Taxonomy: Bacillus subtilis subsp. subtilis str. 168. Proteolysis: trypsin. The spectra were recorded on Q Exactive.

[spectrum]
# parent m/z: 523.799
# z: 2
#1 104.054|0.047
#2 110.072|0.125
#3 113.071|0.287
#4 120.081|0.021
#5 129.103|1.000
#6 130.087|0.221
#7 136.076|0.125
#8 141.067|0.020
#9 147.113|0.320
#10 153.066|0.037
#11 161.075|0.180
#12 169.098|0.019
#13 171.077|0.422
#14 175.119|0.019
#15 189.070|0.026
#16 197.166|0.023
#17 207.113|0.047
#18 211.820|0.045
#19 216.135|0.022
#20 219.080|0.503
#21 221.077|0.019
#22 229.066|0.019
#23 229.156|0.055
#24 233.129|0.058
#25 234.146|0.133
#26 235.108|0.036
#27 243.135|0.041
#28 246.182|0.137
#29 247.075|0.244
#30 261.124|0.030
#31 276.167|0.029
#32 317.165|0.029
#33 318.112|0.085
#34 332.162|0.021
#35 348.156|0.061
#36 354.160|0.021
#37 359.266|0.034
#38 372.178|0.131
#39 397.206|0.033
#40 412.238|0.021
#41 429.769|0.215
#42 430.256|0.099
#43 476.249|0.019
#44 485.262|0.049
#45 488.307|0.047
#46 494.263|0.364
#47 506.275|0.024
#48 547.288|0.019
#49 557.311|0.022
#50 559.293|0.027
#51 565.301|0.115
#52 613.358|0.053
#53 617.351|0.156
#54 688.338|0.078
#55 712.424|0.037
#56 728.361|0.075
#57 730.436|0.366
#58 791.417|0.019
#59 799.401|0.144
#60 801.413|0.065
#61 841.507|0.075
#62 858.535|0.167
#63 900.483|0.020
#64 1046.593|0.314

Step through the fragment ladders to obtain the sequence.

For precursor m/z 523.799 and charge 2+: neutral mass 1045.583 Da.

The y series goes from the C-terminus, and its starting value is water plus a proton (19.018):
y1 147.113: +128.095 = K
y2 246.182: +99.069 = V
y3 359.266: +113.084 = L/I
y4 488.307: +129.041 = E
y5 617.351: +129.044 = E
y6 730.436: +113.085 = L/I
y7 858.535: +128.099 = K
Last y -> MH+ (whole peptide): 188.06 = a gap (could be G + M, in either order)

b ions in order from the N-terminus, measured from a proton (1.007):
b2 189.070: +188.063 = a gap (could be G + M, or S + T, in either order)
b3 317.165: +128.095 = K
b5 559.293: +242.128 = a gap (could be E + L/I, or K + N, in either order)
b6 688.338: +129.045 = E
b7 801.413: +113.075 = L/I
b8 900.483: +99.070 = V
Between the last b ion and the whole peptide (MH+ - H2O): 128.10 = K

Putting the steps together: (188.063 Da)KLEELVK. This is not a full sequence. L is written for L/I.

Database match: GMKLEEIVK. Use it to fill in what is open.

188.063 = GM (calculated 188.062)
The whole peptide comes to 1045.584 Da, against 1045.583 measured.

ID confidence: very strong, 99%
Interpreted peaks:
mz,ion
104.054,immonium M
129.103,y(1)-H2O
130.087,y(1)-NH3
147.113,y(1)
161.075,a(2)
189.070,b(2)
207.113,b(4)-NH3++
229.156,y(2)-NH3
246.182,y(2)
317.165,b(3)
359.266,y(3)
372.178,int(LEE)
412.238,b(4)-H2O
429.769,y(7)++
485.262,int(LEEI)
488.307,y(4)
559.293,b(5)
617.351,y(5)
688.338,b(6)
712.424,y(6)-H2O
730.436,y(6)
801.413,b(7)
841.507,y(7)-NH3
858.535,y(7)
900.483,b(8)
1046.593,parent